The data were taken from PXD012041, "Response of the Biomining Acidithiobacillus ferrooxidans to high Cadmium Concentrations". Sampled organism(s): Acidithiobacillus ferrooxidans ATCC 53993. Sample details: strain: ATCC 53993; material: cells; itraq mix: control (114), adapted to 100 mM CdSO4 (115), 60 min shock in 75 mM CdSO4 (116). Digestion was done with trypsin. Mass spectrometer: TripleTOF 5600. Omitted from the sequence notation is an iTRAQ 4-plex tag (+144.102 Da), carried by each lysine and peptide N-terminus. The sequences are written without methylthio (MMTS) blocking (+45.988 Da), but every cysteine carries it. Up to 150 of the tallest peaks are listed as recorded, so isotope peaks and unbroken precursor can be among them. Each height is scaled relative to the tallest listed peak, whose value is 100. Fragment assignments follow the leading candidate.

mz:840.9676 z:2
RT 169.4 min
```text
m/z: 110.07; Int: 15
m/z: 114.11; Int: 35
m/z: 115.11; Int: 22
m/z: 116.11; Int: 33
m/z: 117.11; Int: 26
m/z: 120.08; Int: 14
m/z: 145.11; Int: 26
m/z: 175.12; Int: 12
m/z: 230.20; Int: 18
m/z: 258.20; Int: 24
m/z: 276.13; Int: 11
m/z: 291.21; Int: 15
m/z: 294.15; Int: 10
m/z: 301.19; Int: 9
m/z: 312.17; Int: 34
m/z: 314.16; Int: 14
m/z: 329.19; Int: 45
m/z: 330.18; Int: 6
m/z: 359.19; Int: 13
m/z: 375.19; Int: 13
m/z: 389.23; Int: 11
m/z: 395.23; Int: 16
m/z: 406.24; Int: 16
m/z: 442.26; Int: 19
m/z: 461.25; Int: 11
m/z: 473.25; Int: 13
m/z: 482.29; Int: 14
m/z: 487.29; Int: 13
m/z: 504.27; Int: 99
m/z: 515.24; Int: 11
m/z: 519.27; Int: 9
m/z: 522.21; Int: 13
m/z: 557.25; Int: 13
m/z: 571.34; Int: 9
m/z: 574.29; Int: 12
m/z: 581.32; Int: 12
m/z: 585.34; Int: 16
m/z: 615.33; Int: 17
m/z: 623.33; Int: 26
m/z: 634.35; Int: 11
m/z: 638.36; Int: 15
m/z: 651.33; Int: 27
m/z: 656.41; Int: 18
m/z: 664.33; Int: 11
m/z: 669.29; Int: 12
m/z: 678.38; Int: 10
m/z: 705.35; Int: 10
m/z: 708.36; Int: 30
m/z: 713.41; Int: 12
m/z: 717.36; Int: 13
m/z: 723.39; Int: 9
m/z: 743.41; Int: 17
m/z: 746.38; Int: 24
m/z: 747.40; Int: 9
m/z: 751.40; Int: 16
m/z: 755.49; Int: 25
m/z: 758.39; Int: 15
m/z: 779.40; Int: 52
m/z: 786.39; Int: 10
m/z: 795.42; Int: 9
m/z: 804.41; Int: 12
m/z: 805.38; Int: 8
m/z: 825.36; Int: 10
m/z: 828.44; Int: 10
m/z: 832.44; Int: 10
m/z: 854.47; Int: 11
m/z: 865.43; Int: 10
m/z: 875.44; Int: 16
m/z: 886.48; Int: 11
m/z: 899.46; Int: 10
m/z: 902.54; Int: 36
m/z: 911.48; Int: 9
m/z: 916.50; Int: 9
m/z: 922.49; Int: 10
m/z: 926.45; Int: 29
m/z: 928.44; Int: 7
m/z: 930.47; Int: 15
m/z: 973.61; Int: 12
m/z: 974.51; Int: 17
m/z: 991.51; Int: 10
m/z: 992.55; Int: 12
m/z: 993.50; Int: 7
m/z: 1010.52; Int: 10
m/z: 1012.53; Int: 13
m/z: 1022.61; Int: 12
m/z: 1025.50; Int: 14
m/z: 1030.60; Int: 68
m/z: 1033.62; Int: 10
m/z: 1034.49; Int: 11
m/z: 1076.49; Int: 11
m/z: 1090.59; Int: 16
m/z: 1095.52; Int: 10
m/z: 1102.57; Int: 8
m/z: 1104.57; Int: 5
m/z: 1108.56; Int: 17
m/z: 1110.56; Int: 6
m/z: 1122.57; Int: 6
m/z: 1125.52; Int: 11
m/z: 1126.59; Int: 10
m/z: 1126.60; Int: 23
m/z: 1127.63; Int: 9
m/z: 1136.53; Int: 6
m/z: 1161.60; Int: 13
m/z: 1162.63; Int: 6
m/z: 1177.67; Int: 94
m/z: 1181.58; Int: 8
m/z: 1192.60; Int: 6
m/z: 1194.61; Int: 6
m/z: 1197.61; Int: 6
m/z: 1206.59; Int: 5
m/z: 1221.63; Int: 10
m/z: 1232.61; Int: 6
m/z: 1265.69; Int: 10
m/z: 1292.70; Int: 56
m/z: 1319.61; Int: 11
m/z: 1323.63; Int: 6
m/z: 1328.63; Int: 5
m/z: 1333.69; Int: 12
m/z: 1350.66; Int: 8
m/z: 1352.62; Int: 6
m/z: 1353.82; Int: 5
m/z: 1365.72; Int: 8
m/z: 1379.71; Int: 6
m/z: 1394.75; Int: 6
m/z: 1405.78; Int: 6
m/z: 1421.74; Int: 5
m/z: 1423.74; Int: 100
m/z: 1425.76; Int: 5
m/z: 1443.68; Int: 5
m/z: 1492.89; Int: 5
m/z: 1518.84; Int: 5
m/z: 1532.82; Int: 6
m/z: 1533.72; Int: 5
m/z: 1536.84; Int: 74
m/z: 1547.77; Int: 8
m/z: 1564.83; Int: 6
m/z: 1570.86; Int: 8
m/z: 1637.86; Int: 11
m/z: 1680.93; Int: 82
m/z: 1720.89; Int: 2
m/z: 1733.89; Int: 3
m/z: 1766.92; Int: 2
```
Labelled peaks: 114.11 -> reporter ion, 115.11 -> reporter ion, 116.11 -> reporter ion, 117.11 -> reporter ion, 120.08 -> imm F, 145.11 -> intact tag, 230.20 -> a1, 258.20 -> b1, 276.13 -> int. FGA, 312.17 -> y3-NH3, 329.19 -> y3, 389.23 -> b2, 487.29 -> y9++, 504.27 -> b3, 623.33 -> a4, 651.33 -> b4, 656.41 -> y6, 708.36 -> b5, 779.40 -> b6, 902.54 -> y8, 926.45 -> b7, 1030.60 -> y10, 1108.56 -> b9-H2O, 1126.59 -> b9, 1177.67 -> y11, 1221.63 -> b10-H2O, 1292.70 -> y12, 1423.74 -> y13, 1680.93 -> precursor
Leading candidate: IMDFGAFVTILPGR (99%)
Theoretical neutral mass: 1679.9191 Da | Share of listed intensity explained: 46% | Bond coverage: 10 of 13 | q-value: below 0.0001 | Protein: Polyribonucleotide nucleotidyltransferase (pnp, B5EMD4) | Position in protein: 630-643 | Order not shown by the fragments: P12-R14